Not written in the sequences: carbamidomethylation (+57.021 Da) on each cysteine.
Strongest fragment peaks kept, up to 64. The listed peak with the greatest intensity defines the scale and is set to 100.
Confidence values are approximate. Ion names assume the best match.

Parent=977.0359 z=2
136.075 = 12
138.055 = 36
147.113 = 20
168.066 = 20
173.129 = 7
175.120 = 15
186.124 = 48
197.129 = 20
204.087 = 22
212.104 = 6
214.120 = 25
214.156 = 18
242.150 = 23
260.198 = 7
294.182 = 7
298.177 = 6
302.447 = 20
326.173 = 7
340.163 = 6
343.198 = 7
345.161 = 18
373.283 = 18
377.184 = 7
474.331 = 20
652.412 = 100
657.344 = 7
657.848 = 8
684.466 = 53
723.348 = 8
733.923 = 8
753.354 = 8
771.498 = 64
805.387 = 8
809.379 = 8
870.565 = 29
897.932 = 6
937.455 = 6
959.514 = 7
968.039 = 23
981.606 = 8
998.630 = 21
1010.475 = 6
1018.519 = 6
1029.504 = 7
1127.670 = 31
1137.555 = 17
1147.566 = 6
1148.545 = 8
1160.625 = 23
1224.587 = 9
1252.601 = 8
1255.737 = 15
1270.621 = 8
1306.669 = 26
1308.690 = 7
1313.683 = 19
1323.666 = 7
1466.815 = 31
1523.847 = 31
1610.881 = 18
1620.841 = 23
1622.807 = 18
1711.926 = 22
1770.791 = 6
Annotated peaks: 147.113 is y1; 260.198 is y2; 373.283 is y3; 474.331 is y4; 684.466 is y6; 771.498 is y7; 870.565 is y8; 998.630 is y9; 1127.670 is y10; 1255.737 is y11; 1466.815 is y13; 733.923 is y13²⁺; 1523.847 is y14; 1610.881 is y15; 1711.926 is y16; 242.150 is b2; 343.198 is b3; 981.606 is y9-NH3; 326.173 is b3-NH3; 809.379 is b8-NH3; 214.156 is a2; 968.039 is precursor-H2O²⁺; 212.104 is internal PN; 298.177 is internal SPL; 340.163 is internal PNQ
ID: QLTSGPNQEQVSPLTLLK [0.99]
Mods: none
Chemical formula: C85H145N23O29
Theoretical neutral mass: 1952.0579 Da
Error: -0.3 ppm
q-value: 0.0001
Protein's organism: Homo sapiens

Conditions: The sample material stems from Homo sapiens. The sample: material: depleted plasma; treatment: adalimumab; clinical group: axial spondyloarthritis, non-responder. The digestion used trypsin. Recorded on Q Exactive HF.